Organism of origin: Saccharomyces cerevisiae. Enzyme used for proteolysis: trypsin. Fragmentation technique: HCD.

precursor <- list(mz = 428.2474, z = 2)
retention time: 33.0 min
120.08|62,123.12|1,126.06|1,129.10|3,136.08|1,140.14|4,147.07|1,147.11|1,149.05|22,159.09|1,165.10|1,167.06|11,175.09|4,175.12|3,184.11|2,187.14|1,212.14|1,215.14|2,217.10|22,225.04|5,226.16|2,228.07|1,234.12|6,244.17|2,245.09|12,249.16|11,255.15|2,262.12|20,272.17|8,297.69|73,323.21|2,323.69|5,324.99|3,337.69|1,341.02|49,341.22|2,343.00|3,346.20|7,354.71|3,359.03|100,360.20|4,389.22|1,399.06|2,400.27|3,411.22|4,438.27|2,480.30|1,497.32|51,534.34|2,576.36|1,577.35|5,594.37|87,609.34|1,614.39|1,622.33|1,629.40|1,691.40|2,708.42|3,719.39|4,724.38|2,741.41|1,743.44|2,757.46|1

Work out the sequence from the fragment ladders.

The precursor ion (m/z 428.2474, charge 2+) has a neutral mass of 854.480 Da.

Beginning at water plus a proton (19.018), read the y ions from the C-terminus:
y1 175.12: +156.10 = R
y2 272.17: +97.05 = P
y3 400.27: +128.10 = K
y4 497.32: +97.05 = P
y5 594.37: +97.05 = P
y6 708.42: +114.05 = N
Subtracting the last y ion from MH+: 147.07 = F

The peptide assignment is FNPPKPR, for which the calculated mass is 854.476 Da.

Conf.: near certain
Matched peaks:
175.12: y1
272.17: y2
400.27: y3
497.32: y4
249.16: y4^2+
594.37: y5
297.69: y5^2+
708.42: y6
354.71: y6^2+
262.12: b2
255.15: y2-17
480.30: y4-17
577.35: y5-17
691.40: y6-17
346.20: y6-17^2+
245.09: b2-17
234.12: a2
226.16: internal PK
323.21: internal PPK
120.08: immonium F